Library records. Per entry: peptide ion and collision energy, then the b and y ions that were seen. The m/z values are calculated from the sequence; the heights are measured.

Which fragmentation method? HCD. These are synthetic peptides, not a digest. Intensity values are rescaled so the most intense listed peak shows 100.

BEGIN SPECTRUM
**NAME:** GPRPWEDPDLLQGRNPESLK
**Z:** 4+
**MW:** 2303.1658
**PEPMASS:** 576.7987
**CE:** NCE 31
"m/z","Relative","assignment"
"147.11","11","y1"
"155.08","3","b2"
"260.20","5","y2"
"287.17","1","y5^2"
"297.66","7","b5^2"
"311.18","16","b3"
"347.23","9","y3"
"362.18","12","b6^2"
"408.24","2","b4"
"419.70","17","b7^2"
"450.75","6","y8^2"
"468.22","2","b8^2"
"476.27","1","y4"
"489.60","55","y13^3"
"514.78","17","y9^2"
"525.74","2","b9^2"
"527.95","1","y14^3"
"571.32","30","y10^2"
"573.32","5","y5"
"582.28","3","b10^2"
"594.31","33","b5"
"627.86","42","y11^2"
"638.82","1","b11^2"
"653.32","1","b17^3"
"682.33","1","b18^3"
"685.38","49","y12^2"
"687.37","2","y6"
"717.37","2","y18^3"
"723.36","24","b6"
"733.90","100","y13^2"
"791.42","15","y14^2"
"838.38","53","b7"
"843.47","1","y7"
"855.94","2","y15^2"
"866.43","1","b15^2"
"900.49","6","y8"
"1028.55","6","y9"
"1050.46","6","b9"
"1141.63","2","y10"
"1163.55","1","b10"
"1254.72","1","y11"
"1369.74","1","y12"
END SPECTRUM

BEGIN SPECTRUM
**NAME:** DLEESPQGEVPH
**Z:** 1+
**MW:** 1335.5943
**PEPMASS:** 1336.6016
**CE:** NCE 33
"m/z","Relative","assignment"
"156.08","37","y1"
"229.12","8","b2"
"253.13","100","y2"
"352.20","21","y3"
"358.16","10","b3"
"487.20","9","b4"
"538.26","17","y5"
"574.24","19","b5"
"666.32","2","y6"
"671.29","3","b6"
"763.37","40","y7"
"799.35","4","b7"
"850.41","14","y8"
"856.37","16","b8"
"979.45","3","y9"
"985.41","28","b9"
"1084.48","16","b10"
"1108.49","2","y10"
"1221.57","4","y11"
END SPECTRUM

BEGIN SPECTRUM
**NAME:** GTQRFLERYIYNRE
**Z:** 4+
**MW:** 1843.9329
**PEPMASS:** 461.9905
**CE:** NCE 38
"m/z","Relative","assignment"
"148.06","59","y1"
"159.08","13","b2"
"222.12","2","b4^2"
"287.14","7","b3"
"291.14","1","y4^2"
"304.16","4","y2"
"418.20","28","y3"
"443.24","10","b4"
"494.77","15","b8^2"
"507.26","29","y7^2"
"514.60","22","b12^3"
"520.28","57","y11^3"
"562.96","100","y12^3"
"566.63","1","b13^3"
"571.78","34","y8^2"
"576.30","5","b9^2"
"581.27","46","y4"
"590.30","4","b5"
"596.64","8","y13^3"
"628.33","24","y9^2"
"632.84","1","b10^2"
"694.35","13","y5"
"701.86","22","y10^2"
"703.39","1","b6"
"857.42","13","y6"
END SPECTRUM

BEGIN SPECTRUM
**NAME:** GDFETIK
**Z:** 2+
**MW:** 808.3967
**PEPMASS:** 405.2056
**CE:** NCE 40
"m/z","Relative","assignment"
"147.11","100","y1"
"173.06","25","b2"
"260.20","38","y2"
"361.24","42","y3"
"490.29","34","y4"
"637.36","14","y5"
END SPECTRUM

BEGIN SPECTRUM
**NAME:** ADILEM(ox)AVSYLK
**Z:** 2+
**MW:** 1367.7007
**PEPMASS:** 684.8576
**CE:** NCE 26
"m/z","Relative","assignment"
"147.11","20","y1"
"187.07","9","b2"
"260.20","15","y2"
"300.16","88","b3"
"413.24","19","b4"
"423.26","15","y3"
"478.74","6","y8^2"
"510.29","54","y4"
"535.28","31","y9^2"
"542.28","11","b5"
"591.83","27","y10^2"
"609.36","17","y5"
"649.34","1","y11^2"
"680.40","24","y6"
"689.32","6","b6"
"760.35","10","b7"
"827.43","47","y7"
"859.42","9","b8"
"946.46","2","b9"
"956.48","100","y8"
"1069.56","58","y9"
"1109.52","1","b10"
"1182.64","5","y10"
"1222.60","2","b11"
"1297.67","1","y11"
END SPECTRUM

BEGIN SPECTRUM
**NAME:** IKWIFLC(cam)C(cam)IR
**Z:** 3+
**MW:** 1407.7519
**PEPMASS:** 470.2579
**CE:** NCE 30
"m/z","Relative","assignment"
"175.12","14","y1"
"242.19","3","b2"
"288.20","9","y2"
"304.64","3","y4^2"
"361.18","2","y5^2"
"428.27","9","b3"
"448.23","35","y3"
"541.35","7","b4"
"608.26","100","y4"
"648.34","7","y9^2"
"688.42","14","b5"
"721.35","39","y5"
"868.42","14","y6"
"981.50","4","y7"
END SPECTRUM

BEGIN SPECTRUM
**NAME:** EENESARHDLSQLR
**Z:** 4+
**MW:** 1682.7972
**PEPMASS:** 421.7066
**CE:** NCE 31
"m/z","Relative","assignment"
"175.12","30","y1"
"288.20","30","y2"
"394.88","17","y10^3"
"416.26","25","y3"
"475.91","9","y12^3"
"503.29","100","y4"
"512.79","3","y8^2"
"548.30","29","y9^2"
"591.82","59","y10^2"
"616.38","31","y5"
"656.34","17","y11^2"
"731.40","18","y6"
"868.46","3","y7"
END SPECTRUM

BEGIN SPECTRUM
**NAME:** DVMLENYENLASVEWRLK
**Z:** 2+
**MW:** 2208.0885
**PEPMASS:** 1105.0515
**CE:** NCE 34
"m/z","Relative","assignment"
"215.10","83","b2"
"346.14","100","b3"
"416.30","40","y3"
"602.38","51","y4"
"702.31","29","b6"
"731.42","28","y5"
"917.52","86","y7"
"988.56","49","y8"
"1101.64","27","y9"
"1215.68","61","y10"
"1344.73","67","y11"
"1507.79","43","y12"
"1621.83","79","y13"
"1750.88","46","y14"
END SPECTRUM

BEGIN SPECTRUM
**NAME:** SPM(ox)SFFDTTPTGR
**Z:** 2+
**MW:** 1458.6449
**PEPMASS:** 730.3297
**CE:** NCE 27
"m/z","Relative","assignment"
"175.12","10","y1"
"185.09","7","b2"
"232.14","100","y2"
"332.13","5","b3"
"419.16","6","b4"
"430.24","25","y4"
"531.29","9","y5"
"566.23","7","b5"
"632.34","16","y6"
"686.81","19","y12^2"
"747.36","20","y7"
"828.32","4","b7"
"894.43","40","y8"
"929.37","4","b8"
"1041.50","15","y9"
"1128.53","25","y10"
"1228.52","4","b11"
"1275.57","8","y11"
END SPECTRUM

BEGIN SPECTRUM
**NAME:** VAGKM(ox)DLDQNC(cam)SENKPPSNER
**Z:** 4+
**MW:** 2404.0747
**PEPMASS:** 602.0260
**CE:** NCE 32
"m/z","Relative","assignment"
"171.11","12","b2"
"175.12","8","y1"
"301.65","2","y5^2"
"350.17","15","y6^2"
"423.70","3","b8^2"
"471.24","3","y8^2"
"505.24","6","y4"
"535.76","4","y9^2"
"579.28","12","y10^2"
"596.60","12","y15^3"
"602.29","100","y5"
"659.30","11","y11^2"
"699.34","42","y6"
"716.32","18","y12^2"
"745.66","15","y19^3"
"769.34","14","y20^3"
"780.35","3","y13^2"
"837.86","6","y14^2"
"846.40","6","b8"
"1025.43","5","y17^2"
END SPECTRUM

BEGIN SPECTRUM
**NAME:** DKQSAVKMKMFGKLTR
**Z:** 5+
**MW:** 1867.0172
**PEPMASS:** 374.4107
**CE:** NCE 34
"m/z","Relative","assignment"
"175.12","100","y1"
"195.13","2","y3^2"
"230.11","2","b4^2"
"244.13","10","b2"
"259.18","4","y4^2"
"276.17","31","y2"
"287.69","9","y5^2"
"361.22","24","y6^2"
"371.21","2","y9^3"
"372.19","9","b3"
"389.25","44","y3"
"413.91","10","y10^3"
"426.74","9","y7^2"
"446.93","4","y11^3"
"459.22","7","b4"
"490.79","12","y8^2"
"499.62","2","y13^3"
"517.35","9","y4"
"530.26","3","b5"
"556.31","13","y9^2"
"574.37","24","y5"
"620.36","10","y10^2"
"721.44","16","y6"
"852.48","11","y7"
"980.57","3","y8"
END SPECTRUM